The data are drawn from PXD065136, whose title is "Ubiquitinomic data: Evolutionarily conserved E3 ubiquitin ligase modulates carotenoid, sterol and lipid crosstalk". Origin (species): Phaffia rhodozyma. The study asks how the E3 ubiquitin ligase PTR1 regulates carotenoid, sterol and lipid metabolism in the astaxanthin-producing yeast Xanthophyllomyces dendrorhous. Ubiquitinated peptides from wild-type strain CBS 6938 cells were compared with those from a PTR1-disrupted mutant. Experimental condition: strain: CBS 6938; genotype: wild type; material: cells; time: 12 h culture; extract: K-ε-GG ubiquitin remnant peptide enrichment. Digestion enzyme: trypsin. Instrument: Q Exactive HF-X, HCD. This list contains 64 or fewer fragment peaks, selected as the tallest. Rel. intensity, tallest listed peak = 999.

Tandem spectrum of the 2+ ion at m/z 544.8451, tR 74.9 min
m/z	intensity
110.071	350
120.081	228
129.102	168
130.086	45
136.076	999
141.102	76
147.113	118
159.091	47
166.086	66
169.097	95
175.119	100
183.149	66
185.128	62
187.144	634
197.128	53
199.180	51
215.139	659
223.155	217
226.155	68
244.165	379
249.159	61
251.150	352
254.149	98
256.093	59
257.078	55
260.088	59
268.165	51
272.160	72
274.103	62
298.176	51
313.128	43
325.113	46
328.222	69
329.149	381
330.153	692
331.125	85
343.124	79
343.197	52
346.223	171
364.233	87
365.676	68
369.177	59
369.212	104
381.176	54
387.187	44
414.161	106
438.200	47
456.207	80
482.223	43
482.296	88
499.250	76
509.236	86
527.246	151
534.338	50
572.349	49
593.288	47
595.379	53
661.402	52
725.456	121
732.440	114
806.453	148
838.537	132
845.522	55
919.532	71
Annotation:
ion	m/z
imm H	110.071
y1-H2O	129.102
y1-NH3	130.086
y1	147.113
a2	223.155
y2-H2O	226.155
y2	244.165
b2	251.150
internal SLA-H2O	254.149
internal SLA	272.160
internal LPS	298.176
b3-H2O	346.223
b3	364.233
internal PSLA	369.212
internal PSLAL	482.296
b6	661.402
y7	725.456
b7	732.440
y8	838.537
b8	845.522
Candidates, best first: {"HLLPSLALPK": 0.99}
Mods: none | Formula: C52H89N13O12 | Theoretical neutral mass: 1087.6754 Da | Precursor mass error: +0.3 ppm | Share of listed intensity explained: 32% | Cleavages seen: 6 of 9 | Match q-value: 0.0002 | From protein: Bifunctional lycopene cyclase/phytoene synthase (crtYB, Q7Z859) | Precursor neutral mass: 1087.676 Da | Order not shown by the fragments: H1-L2, P4-L6